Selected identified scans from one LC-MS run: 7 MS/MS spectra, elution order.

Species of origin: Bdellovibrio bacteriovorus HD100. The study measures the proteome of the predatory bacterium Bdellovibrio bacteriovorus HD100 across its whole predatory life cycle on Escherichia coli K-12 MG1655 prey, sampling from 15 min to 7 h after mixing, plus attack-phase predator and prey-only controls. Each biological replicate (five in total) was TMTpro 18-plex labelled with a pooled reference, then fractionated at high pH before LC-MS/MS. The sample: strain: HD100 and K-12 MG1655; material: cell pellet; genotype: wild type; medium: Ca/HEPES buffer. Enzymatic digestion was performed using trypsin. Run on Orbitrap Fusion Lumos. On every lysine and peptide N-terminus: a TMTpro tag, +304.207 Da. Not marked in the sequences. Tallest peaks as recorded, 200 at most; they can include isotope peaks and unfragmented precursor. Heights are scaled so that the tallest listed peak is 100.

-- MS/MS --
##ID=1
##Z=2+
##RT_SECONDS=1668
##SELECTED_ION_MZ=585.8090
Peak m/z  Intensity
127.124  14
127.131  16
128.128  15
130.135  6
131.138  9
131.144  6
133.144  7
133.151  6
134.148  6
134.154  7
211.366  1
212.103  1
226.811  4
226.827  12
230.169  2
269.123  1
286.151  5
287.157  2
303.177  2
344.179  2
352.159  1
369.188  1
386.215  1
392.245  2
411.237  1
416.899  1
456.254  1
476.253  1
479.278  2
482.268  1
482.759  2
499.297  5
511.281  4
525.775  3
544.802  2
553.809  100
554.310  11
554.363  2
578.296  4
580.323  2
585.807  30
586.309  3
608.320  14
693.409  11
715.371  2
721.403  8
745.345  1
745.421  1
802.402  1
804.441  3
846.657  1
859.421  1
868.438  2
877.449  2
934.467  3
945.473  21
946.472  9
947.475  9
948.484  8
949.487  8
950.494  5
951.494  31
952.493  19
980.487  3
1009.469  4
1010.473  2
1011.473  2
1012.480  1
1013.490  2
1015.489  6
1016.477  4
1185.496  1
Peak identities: {"303.177": "y2", "392.245": "b1", "479.278": "b2", "608.320": "b3", "721.403": "b4", "868.438": "b5", "286.151": "y2-NH3", "386.215": "y3-CH4SO", "499.297": "y4-CH4SO", "715.371": "y6-CH4SO", "804.441": "b5-CH4SO", "580.323": "a3", "693.409": "a4", "553.809": "parent-CH4SO^2+", "585.807": "parent^2+", "127.124": "tag reporter", "127.131": "tag reporter", "128.128": "tag reporter", "130.135": "tag reporter", "131.138": "tag reporter", "131.144": "tag reporter", "133.144": "tag reporter", "133.151": "tag reporter", "134.148": "tag reporter", "134.154": "tag reporter", "287.157": "y2-NH3 iso1", "554.310": "parent-CH4SO^2+ iso1", "586.309": "parent^2+ iso1"}
Possible sequences: {"SSEIM(ox)QR": 0.90}

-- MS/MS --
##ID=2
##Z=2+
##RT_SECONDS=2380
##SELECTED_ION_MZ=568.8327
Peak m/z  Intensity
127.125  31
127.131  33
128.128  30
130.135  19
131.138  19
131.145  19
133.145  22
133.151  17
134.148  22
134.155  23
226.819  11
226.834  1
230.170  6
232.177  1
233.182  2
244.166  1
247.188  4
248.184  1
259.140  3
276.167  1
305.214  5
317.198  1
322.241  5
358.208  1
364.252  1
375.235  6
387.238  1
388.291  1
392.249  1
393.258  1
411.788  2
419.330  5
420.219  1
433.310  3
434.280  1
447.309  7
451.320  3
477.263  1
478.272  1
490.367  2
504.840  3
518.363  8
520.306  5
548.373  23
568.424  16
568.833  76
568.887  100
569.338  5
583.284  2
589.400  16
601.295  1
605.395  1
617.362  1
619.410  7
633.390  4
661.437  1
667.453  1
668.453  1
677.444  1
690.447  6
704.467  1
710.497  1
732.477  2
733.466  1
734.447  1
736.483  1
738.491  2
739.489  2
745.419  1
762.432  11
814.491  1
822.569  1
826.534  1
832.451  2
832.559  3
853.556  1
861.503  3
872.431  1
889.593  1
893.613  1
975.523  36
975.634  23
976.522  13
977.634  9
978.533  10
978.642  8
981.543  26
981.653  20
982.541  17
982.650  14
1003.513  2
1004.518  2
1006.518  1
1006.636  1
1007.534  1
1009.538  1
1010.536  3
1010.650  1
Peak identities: {"276.167": "y2", "375.235": "y3", "617.362": "y5", "745.419": "y6", "392.249": "b1", "520.306": "b2", "633.390": "b3", "762.432": "b4", "861.503": "b5", "259.140": "y2-NH3", "358.208": "y3-NH3", "364.252": "a1", "605.395": "a3", "568.833": "parent^2+", "305.214": "cleaved tag", "127.125": "tag reporter", "127.131": "tag reporter", "128.128": "tag reporter", "130.135": "tag reporter", "131.138": "tag reporter", "131.145": "tag reporter", "133.145": "tag reporter", "133.151": "tag reporter", "134.148": "tag reporter", "134.155": "tag reporter", "569.338": "parent^2+ iso1"}
Possible sequences: {"SQLEVTR": 0.90}

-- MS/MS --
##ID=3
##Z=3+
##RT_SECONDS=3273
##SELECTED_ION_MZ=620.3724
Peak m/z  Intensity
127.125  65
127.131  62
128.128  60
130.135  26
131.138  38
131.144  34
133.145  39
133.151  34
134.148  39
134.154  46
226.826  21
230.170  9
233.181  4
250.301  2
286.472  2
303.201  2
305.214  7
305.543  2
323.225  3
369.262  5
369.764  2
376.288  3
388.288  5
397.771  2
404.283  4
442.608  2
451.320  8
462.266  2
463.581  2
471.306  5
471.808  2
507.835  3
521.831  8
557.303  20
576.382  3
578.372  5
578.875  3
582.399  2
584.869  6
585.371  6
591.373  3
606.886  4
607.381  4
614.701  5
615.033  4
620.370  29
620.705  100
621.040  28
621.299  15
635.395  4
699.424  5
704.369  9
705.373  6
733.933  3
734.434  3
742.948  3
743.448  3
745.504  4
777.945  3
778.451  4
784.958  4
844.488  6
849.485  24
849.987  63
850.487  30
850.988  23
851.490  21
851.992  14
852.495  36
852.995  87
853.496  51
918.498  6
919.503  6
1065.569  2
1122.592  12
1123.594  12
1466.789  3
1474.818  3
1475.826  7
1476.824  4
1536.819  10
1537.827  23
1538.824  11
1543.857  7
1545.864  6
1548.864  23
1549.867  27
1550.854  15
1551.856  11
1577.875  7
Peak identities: {"462.266": "y4", "704.369": "y7", "918.498": "y9", "1065.569": "y10", "1122.592": "y11", "369.262": "b1^2+", "397.771": "b2^2+", "471.306": "b3^2+", "521.831": "b4^2+", "578.372": "b5^2+", "606.886": "b6^2+", "635.395": "b7^2+", "699.424": "b8^2+", "733.933": "b9-H2O^2+", "784.958": "b10-NH3^2+", "614.701": "parent-NH3^3+", "620.370": "parent^3+", "305.214": "cleaved tag", "127.125": "tag reporter", "127.131": "tag reporter", "128.128": "tag reporter", "130.135": "tag reporter", "131.138": "tag reporter", "131.144": "tag reporter", "133.145": "tag reporter", "133.151": "tag reporter", "134.148": "tag reporter", "134.154": "tag reporter", "369.764": "b1^2+ iso1", "471.808": "b3^2+ iso1", "578.875": "b5^2+ iso1", "615.033": "parent-NH3^3+ iso1", "705.373": "y7 iso1", "734.434": "b9-H2O^2+ iso1", "919.503": "y9 iso1", "1123.594": "y11 iso1"}
Possible sequences: {"KGFTLGGQSTVR": 0.90}

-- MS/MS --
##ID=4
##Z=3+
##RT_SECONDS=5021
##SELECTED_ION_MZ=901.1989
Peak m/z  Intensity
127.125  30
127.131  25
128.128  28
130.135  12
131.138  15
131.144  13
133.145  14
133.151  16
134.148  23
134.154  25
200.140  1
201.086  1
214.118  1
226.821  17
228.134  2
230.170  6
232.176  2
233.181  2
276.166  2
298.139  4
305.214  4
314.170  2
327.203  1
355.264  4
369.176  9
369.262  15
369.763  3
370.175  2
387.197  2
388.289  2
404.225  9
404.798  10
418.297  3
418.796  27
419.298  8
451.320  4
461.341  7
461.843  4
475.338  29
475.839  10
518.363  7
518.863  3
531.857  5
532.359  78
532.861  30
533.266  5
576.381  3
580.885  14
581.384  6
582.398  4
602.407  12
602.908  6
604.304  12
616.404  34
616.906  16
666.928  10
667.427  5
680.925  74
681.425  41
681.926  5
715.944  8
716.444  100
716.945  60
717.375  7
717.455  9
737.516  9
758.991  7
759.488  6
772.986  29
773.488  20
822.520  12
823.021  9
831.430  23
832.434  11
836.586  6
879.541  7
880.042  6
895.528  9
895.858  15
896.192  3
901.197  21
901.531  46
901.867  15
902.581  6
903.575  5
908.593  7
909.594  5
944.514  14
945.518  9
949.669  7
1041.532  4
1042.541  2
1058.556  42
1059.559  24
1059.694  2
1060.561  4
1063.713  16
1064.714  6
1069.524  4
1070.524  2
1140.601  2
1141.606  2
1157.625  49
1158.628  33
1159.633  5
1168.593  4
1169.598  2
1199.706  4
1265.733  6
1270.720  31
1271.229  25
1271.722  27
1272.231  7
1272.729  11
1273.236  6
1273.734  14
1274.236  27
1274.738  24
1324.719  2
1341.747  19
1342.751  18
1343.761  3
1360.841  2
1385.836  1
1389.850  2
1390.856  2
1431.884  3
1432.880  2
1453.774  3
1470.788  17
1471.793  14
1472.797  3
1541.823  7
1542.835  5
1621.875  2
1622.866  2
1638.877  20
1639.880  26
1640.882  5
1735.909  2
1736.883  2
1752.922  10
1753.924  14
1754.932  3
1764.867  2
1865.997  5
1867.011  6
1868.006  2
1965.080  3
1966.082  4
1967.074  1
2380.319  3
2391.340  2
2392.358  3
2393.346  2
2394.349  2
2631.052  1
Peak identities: {"276.166": "y2", "404.225": "y3", "533.266": "y4", "604.304": "y5", "831.430": "y7", "944.514": "y8", "1058.556": "y9", "1157.625": "y10", "1270.720": "y11", "1341.747": "y12", "1470.788": "y13", "1541.823": "y14", "1638.877": "y15", "1752.922": "y16", "1865.997": "y17", "1965.080": "y18", "737.516": "b1", "369.262": "b1^2+", "836.586": "b2", "418.796": "b2^2+", "949.669": "b3", "475.338": "b3^2+", "1063.713": "b4", "532.359": "b4^2+", "580.885": "b5^2+", "616.404": "b6^2+", "1360.841": "b7", "680.925": "b7^2+", "1431.884": "b8", "716.444": "b8^2+", "772.986": "b9^2+", "822.520": "b10^2+", "879.541": "b11^2+", "387.197": "y3-NH3", "1041.532": "y9-NH3", "1140.601": "y10-NH3", "1324.719": "y12-NH3", "1453.774": "y13-NH3", "1735.909": "y16-NH3", "895.528": "parent-NH3^3+", "901.197": "parent^3+", "200.140": "internal IN-CO", "201.086": "internal AE", "214.118": "internal VN", "228.134": "internal IN", "298.139": "internal PAE", "314.170": "internal EAI", "327.203": "internal VIN", "369.176": "internal PAEA", "305.214": "cleaved tag", "127.125": "tag reporter", "127.131": "tag reporter", "128.128": "tag reporter", "130.135": "tag reporter", "131.138": "tag reporter", "131.144": "tag reporter", "133.145": "tag reporter", "133.151": "tag reporter", "134.148": "tag reporter", "134.154": "tag reporter", "369.763": "b1^2+ iso1", "419.298": "b2^2+ iso1", "475.839": "b3^2+ iso1", "532.861": "b4^2+ iso1", "581.384": "b5^2+ iso1", "616.906": "b6^2+ iso1", "681.425": "b7^2+ iso1", "681.926": "b7^2+ iso2", "716.945": "b8^2+ iso1", "773.488": "b9^2+ iso1", "823.021": "b10^2+ iso1", "832.434": "y7 iso1", "880.042": "b11^2+ iso1", "895.858": "parent-NH3^3+ iso1", "896.192": "parent-NH3^3+ iso2", "901.531": "parent^3+ iso1", "901.867": "parent^3+ iso2", "945.518": "y8 iso1", "1042.541": "y9-NH3 iso1", "1059.559": "y9 iso1", "1060.561": "y9 iso2", "1064.714": "b4 iso1", "1141.606": "y10-NH3 iso1", "1158.628": "y10 iso1", "1159.633": "y10 iso2", "1271.722": "y11 iso1", "1272.729": "y11 iso2", "1273.734": "y11 iso3", "1342.751": "y12 iso1", "1343.761": "y12 iso2", "1432.880": "b8 iso1", "1471.793": "y13 iso1", "1472.797": "y13 iso2", "1542.835": "y14 iso1", "1639.880": "y15 iso1", "1640.882": "y15 iso2", "1753.924": "y16 iso1", "1754.932": "y16 iso2", "1867.011": "y17 iso1", "1868.006": "y17 iso2", "1966.082": "y18 iso1", "1967.074": "y18 iso2"}
Possible sequences: {"KVINPAEAIVNLNLAEQTR": 0.99}

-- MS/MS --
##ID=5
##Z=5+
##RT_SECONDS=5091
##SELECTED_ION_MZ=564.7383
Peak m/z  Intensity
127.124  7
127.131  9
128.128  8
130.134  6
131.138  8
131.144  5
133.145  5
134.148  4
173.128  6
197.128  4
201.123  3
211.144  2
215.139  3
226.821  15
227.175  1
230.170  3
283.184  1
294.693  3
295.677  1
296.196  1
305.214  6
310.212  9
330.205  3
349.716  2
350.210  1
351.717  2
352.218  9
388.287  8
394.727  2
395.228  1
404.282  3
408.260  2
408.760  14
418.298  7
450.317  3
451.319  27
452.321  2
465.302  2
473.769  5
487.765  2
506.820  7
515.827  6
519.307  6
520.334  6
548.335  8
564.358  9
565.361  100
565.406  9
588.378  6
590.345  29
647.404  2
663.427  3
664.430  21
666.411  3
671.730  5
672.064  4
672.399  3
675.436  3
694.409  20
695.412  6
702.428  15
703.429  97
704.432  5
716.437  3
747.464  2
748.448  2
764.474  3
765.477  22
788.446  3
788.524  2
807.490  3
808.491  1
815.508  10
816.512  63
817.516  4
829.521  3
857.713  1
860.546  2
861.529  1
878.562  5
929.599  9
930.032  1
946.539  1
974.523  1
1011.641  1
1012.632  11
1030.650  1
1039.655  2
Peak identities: {"451.319": "y1", "588.378": "y2", "294.693": "y2^2+", "716.437": "y3", "829.521": "y4", "1039.655": "y6", "520.334": "y6^2+", "671.730": "y11^3+", "418.298": "b1", "694.409": "b3", "807.490": "b4", "350.210": "y3-NH3^2+", "666.411": "a3", "305.214": "cleaved tag", "127.124": "tag reporter", "127.131": "tag reporter", "128.128": "tag reporter", "130.134": "tag reporter", "131.138": "tag reporter", "131.144": "tag reporter", "133.145": "tag reporter", "134.148": "tag reporter", "452.321": "y1 iso1", "672.064": "y11^3+ iso1", "672.399": "y11^3+ iso2", "695.412": "b3 iso1", "808.491": "b4 iso1"}
Possible sequences: {"LFEIPEKEWPIIQHK": 0.99}
Another precursor seems to contribute: VDALLLTVNK (3+), giving b2 519.307, y2 565.361, b3 590.345, y3 664.430, b4 703.429, y4 765.477, b5 816.512, y5 878.562, b6 929.599, b7 1030.650

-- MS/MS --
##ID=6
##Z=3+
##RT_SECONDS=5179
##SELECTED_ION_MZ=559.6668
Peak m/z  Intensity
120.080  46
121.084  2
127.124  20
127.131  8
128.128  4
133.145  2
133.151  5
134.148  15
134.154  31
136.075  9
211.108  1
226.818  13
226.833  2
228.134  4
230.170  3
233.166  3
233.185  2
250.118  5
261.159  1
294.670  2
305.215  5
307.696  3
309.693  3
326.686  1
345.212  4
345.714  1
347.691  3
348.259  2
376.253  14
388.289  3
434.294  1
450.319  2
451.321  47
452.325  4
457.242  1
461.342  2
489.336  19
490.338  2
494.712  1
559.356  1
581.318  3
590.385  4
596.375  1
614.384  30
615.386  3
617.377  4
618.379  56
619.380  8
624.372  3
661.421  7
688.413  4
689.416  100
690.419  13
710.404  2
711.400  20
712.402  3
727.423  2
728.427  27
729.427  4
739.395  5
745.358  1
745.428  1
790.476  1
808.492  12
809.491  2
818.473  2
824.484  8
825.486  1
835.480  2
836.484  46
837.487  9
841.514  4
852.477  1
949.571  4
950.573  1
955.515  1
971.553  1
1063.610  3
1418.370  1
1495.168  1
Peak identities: {"451.321": "y1", "614.384": "y2", "307.696": "y2^2+", "728.427": "y3", "841.514": "y4", "376.253": "b1", "489.336": "b2", "618.379": "b3", "689.416": "b4", "836.484": "b5", "949.571": "b6", "1063.610": "b7", "434.294": "y1-NH3", "596.375": "y2-H2O", "711.400": "y3-NH3", "824.484": "y4-NH3", "971.553": "y5-NH3", "818.473": "b5-H2O", "348.259": "a1", "461.342": "a2", "590.385": "a3", "661.421": "a4", "808.492": "a5", "228.134": "internal LN", "233.166": "internal FL-CO", "261.159": "internal FL", "120.080": "imm(F)", "136.075": "imm(Y)", "305.215": "cleaved tag", "127.124": "tag reporter", "127.131": "tag reporter", "128.128": "tag reporter", "133.145": "tag reporter", "133.151": "tag reporter", "134.148": "tag reporter", "134.154": "tag reporter", "121.084": "imm(F) iso1", "452.325": "y1 iso1", "490.338": "b2 iso1", "615.386": "y2 iso1", "619.380": "b3 iso1", "690.419": "b4 iso1", "712.402": "y3-NH3 iso1", "729.427": "y3 iso1", "809.491": "a5 iso1", "825.486": "y4-NH3 iso1", "837.487": "b5 iso1", "950.573": "b6 iso1"}
Possible sequences: {"ALEAFLNYK": 0.99}

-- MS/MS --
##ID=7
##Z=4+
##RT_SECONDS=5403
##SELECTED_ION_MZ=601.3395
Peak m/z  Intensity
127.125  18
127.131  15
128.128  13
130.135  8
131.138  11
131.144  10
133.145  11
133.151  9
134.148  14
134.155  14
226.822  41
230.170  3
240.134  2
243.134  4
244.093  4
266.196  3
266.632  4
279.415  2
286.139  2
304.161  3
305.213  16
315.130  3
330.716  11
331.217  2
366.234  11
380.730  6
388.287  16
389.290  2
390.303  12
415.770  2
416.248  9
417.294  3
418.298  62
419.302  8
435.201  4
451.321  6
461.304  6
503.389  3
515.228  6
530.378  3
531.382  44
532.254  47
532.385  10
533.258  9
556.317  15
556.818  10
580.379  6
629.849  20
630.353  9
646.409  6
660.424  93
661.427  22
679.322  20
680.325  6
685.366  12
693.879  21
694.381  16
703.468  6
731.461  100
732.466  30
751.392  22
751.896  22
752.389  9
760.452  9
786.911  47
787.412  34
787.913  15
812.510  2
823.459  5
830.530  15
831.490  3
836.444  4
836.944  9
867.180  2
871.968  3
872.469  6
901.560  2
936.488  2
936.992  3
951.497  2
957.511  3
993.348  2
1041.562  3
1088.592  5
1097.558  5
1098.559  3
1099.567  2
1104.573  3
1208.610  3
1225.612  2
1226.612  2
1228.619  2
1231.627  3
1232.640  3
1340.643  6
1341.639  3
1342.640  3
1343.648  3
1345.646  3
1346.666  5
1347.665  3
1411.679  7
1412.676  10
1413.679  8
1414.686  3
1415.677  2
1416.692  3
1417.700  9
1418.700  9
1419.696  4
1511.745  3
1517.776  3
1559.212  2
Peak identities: {"304.161": "y2", "435.201": "y3", "532.254": "y4", "266.632": "y4^2+", "679.322": "y5", "556.317": "y6^2+", "629.849": "y7^2+", "693.879": "y8^2+", "751.392": "y9^2+", "786.911": "y10^2+", "836.444": "y11^2+", "871.968": "y12^2+", "936.488": "y13^2+", "418.298": "b1", "531.382": "b2", "660.424": "b3", "731.461": "b4", "830.530": "b5", "901.560": "b6", "515.228": "y4-NH3", "685.366": "y8-NH3^2+", "390.303": "a1", "503.389": "a2", "703.468": "a4", "243.134": "internal IE", "244.093": "internal DQ", "286.139": "internal VAD", "315.130": "internal ADQ", "580.379": "internal FK", "823.459": "internal DQFK", "305.213": "cleaved tag", "127.125": "tag reporter", "127.131": "tag reporter", "128.128": "tag reporter", "130.135": "tag reporter", "131.138": "tag reporter", "131.144": "tag reporter", "133.145": "tag reporter", "133.151": "tag reporter", "134.148": "tag reporter", "134.155": "tag reporter", "419.302": "b1 iso1", "532.385": "b2 iso1", "533.258": "y4 iso1", "556.818": "y6^2+ iso1", "630.353": "y7^2+ iso1", "661.427": "b3 iso1", "680.325": "y5 iso1", "694.381": "y8^2+ iso1", "732.466": "b4 iso1", "751.896": "y9^2+ iso1", "787.412": "y10^2+ iso1", "787.913": "y10^2+ iso2", "936.992": "y13^2+ iso1"}
Possible sequences: {"IIEAVADQFKFPMER": 0.99}